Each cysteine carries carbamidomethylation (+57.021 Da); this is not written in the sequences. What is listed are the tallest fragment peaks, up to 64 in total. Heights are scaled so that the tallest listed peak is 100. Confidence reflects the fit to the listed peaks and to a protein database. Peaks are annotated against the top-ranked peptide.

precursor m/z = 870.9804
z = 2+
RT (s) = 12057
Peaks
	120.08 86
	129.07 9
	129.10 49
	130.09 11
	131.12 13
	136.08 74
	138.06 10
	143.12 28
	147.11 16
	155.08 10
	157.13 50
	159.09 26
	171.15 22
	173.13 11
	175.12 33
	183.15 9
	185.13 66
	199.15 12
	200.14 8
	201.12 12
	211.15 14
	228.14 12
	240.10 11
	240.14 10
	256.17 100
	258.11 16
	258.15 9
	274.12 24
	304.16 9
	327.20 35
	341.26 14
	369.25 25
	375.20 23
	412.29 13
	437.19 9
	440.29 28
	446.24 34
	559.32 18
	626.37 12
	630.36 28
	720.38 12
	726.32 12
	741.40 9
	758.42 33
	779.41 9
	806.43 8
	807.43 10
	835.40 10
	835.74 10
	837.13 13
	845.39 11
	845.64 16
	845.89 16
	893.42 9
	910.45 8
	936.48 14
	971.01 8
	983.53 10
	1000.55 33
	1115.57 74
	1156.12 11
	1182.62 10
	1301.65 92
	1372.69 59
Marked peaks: [(175.12, "y1+ +R"), (304.16, "y2+ +E"), (375.20, "y3+ +A"), (446.24, "y4+ +A"), (559.32, "y5+ +L"), (630.36, "y6+ +A"), (758.42, "y7+ +Q"), (1000.55, "y9+ +EL"), (1115.57, "y10+ +D"), (1301.65, "y11+ +W"), (1372.69, "y12+ +A"), (185.13, "b2+ +AL"), (256.17, "b3+ +A"), (369.25, "b4+ +L"), (440.29, "b5+ +A"), (626.37, "b6+ +W"), (741.40, "b7+ +D"), (983.53, "b9+ +EL"), (1182.62, "b11+ +QA"), (157.13, "a2+"), (341.26, "a4+"), (412.29, "a5+"), (327.20, "ALAA internal"), (159.09, "imm(W)")]
Ranked matches:
* ALALAWDELQALAAER, confident
PTMs: none
Monoisotopic mass: 1739.9206 Da
Mass error: +14.7 ppm
Intensity explained: 56%
Neutral mass: 1739.946 Da
Order taken from the database: A1-L2, E8-L9

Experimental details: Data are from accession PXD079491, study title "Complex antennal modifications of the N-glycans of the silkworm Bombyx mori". The origin of the sample is Bombyx mori. Sample details: extract: HILIC glycopeptide enrichment, trypsin in-solution digest. Proteolysis was carried out with trypsin. Fragmentation: HCD; instrument: Q Exactive HF.